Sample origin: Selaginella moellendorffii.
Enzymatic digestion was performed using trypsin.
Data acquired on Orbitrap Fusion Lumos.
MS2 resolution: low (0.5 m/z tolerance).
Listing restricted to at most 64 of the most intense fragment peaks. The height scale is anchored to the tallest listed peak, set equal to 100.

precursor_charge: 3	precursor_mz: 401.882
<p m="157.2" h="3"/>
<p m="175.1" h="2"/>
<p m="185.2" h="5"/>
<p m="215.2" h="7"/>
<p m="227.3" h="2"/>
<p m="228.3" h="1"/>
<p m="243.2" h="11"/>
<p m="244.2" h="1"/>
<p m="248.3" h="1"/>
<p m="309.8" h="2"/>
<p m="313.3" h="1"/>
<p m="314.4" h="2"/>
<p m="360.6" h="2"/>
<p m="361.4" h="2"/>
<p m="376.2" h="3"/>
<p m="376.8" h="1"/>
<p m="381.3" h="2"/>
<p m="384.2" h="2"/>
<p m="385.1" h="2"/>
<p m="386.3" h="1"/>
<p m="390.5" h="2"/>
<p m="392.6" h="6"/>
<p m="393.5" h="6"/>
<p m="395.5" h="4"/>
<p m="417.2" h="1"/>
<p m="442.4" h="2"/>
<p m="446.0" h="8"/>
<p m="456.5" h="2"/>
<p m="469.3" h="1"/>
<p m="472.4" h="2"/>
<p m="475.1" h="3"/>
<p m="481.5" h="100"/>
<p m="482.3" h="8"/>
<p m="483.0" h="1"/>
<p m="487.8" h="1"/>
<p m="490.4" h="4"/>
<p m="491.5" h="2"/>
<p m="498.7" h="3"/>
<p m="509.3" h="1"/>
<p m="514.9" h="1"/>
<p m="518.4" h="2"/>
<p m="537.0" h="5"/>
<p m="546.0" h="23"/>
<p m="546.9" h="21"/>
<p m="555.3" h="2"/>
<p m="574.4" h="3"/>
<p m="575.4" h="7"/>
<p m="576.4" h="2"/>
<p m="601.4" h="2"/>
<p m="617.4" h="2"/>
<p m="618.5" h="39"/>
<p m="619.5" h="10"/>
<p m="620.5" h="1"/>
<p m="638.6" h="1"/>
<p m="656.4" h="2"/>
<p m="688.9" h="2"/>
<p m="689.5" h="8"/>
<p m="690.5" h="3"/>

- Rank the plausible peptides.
  1) IEAGISASDGKR [99%]

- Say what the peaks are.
  * 475.1 = y4
* 446.0 = y9^2
* 481.5 = y10^2
* 546.0 = y11^2
* 243.2 = b2
* 157.2 = y1-H2O
* 215.2 = a2

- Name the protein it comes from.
  BAHD family acyltransferase, clade I (BAHDa5-1, D8R1J9), residues 256 to 267; number of other genes with the same peptide: 1.

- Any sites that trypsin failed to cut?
  1, C-terminal to K11.

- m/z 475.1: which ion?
  The signal at m/z 475.1 is annotated y4: the last 4 residues (DGKR), charge 1+.

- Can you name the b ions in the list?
  b2.